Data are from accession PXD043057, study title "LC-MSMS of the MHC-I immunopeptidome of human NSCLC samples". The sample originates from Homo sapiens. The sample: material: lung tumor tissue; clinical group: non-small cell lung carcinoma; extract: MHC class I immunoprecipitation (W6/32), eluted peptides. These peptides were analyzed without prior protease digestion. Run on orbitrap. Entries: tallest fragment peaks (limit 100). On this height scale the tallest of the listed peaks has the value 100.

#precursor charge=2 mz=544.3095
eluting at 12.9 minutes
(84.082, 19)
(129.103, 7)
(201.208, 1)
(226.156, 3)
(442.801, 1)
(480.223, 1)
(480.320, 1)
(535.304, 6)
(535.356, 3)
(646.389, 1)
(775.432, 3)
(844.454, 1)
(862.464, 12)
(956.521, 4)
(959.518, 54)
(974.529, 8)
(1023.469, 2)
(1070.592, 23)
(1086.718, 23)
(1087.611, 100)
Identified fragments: {"646.39": "y5+", "775.43": "y6+ +E", "862.46": "y7+ +S", "959.52": "y8+ +P", "226.16": "b2+ +KP", "956.52": "b8+", "844.45": "y7-H2O+", "535.30": "prec-H2O++", "1087.61": "prec+", "84.08": "immonium K-NH3"}
Assignment: KPSEERKTI
Confidence: probable, 90%
Other possibilities: KPSEGTTLRV [outside chance, 10%]
More than one sequence is compatible with the scan.
Formula: C46H82N14O16
Monoisotopic mass: 1086.6033 Da
Share of listed intensity explained: 74%
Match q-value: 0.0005
Protein: AT-rich interactive domain-containing protein 5B (ARID5B, Q14865)
Species: Homo sapiens
Precursor neutral mass: 1086.604 Da
Order not shown by the fragments: E5-T8